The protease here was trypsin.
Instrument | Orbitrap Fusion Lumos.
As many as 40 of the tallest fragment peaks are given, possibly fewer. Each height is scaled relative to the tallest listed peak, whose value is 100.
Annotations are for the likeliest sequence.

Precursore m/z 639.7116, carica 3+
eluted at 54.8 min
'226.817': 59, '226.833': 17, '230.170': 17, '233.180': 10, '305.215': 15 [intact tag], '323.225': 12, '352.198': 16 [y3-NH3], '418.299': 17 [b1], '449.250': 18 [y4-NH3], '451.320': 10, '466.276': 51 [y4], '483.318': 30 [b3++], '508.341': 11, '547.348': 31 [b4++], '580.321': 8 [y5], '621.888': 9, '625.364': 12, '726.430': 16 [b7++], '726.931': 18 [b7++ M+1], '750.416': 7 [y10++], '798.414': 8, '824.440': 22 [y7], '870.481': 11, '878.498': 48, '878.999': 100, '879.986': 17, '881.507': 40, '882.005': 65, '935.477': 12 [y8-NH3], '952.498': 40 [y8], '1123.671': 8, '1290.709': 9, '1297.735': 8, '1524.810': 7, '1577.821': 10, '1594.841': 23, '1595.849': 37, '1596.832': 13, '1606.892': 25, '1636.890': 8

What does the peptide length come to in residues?
11 amino acid residues.

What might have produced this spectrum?
#1 (tmtpro)-LK(tmtpro)DQPFNPPPR	99%

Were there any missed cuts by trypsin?
Yes: after K2 (1 in all).

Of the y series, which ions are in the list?
y4, y5, y7, y8 and y10.

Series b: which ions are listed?
b1, b3, b4 and b7.

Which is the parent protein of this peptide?
Methylenetetrahydrofolate--tRNA-(uracil-5-)-methyltransferase TrmFO (trmFO, Q6MHW5), residues 370 to 380.